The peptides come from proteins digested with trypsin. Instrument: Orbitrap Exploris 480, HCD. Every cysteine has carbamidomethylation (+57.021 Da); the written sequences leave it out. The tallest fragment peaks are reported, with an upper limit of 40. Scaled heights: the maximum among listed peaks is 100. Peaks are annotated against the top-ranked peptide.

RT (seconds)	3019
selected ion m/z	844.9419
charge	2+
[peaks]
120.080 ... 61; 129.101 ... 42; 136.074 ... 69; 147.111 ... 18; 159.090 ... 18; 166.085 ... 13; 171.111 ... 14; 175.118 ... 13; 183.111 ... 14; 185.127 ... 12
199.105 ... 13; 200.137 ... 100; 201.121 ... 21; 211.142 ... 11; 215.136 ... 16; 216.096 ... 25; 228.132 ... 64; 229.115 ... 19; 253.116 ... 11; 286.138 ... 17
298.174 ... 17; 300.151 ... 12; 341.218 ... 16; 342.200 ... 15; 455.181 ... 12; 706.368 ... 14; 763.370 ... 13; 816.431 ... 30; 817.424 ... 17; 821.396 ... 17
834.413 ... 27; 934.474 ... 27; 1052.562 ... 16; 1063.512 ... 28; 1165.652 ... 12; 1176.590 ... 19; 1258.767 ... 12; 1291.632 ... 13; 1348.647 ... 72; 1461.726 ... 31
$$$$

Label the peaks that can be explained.
y1: 175.118
y6: 706.368
y7: 821.396
y8: 934.474
y9: 1063.512
y10: 1176.590
y11: 1291.632
y12: 1348.647
y13: 1461.726
b2: 228.132
b3: 341.218
a2: 200.137
internal IG: 171.111
internal DL-CO: 201.121
internal TL: 215.136
internal DL: 229.115
internal IGD: 286.138

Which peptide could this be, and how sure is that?
NIIGDLELDETLTSR, probability 99%

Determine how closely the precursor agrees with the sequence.
Calculated m/z: 844.9387; error: +3.8 ppm.

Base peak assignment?
Assignment for m/z 200.137: a2, i.e. the first 2 residues (NI), charge 1+, minus CO.

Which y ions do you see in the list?
y1, y6, y7, y8, y9, y10, y11, y12 and y13.